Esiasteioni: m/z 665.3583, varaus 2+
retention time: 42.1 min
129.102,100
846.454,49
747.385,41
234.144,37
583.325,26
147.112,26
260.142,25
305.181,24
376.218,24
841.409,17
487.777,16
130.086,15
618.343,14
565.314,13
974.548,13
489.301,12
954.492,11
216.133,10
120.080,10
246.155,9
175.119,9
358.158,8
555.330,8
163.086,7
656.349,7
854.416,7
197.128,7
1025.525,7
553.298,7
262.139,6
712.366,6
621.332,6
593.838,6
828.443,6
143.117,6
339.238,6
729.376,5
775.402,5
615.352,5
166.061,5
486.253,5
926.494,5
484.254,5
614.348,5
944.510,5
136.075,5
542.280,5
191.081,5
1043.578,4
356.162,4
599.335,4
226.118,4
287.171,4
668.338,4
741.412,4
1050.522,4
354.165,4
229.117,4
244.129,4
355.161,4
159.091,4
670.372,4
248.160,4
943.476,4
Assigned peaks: 147.11 is y1; 234.14 is y2; 305.18 is y3; 376.22 is y4; 489.30 is y5; 618.34 is y6; 747.39 is y7; 846.45 is y8; 974.55 is y9; 487.78 is y9(2+); 553.30 is y10(2+); 356.16 is b3; 484.25 is b4; 583.33 is b5; 712.37 is b6; 841.41 is b7; 954.49 is b8; 1025.53 is b9; 129.10 is y1-H2O; 130.09 is y1-NH3; 216.13 is y2-H2O; 287.17 is y3-H2O; 729.38 is y7-H2O; 828.44 is y8-H2O; 565.31 is b5-H2O; 197.13 is a2; 555.33 is a5; 926.49 is a8; 656.35 is precursor-H2O(2+); 229.12 is VE internal; 260.14 is MK internal; 358.16 is VEE internal; 486.25 is KVEE internal
Best candidate: (-17.03)-QIMKVEEIAASK
Match confidence: 0.99
Modifications: cyclisation to pyroglutamate on the N-terminus; Bonds covered: 10 of 11; Taxon: Homo sapiens; Measured neutral mass: 1328.702 Da; Order not shown by the fragments: Q1-I2

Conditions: The sample was obtained from Homo sapiens. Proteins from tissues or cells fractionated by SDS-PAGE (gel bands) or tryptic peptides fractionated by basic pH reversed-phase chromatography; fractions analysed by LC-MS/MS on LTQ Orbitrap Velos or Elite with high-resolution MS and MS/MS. Sample details: clinical group: histologically normal; time: fetal; material: testis; extract: basic reversed-phase peptide fractionation; method: basic reversed-phase fractionation, LTQ Orbitrap Elite; fraction: 14. For these spectra the fragmentation method was HCD.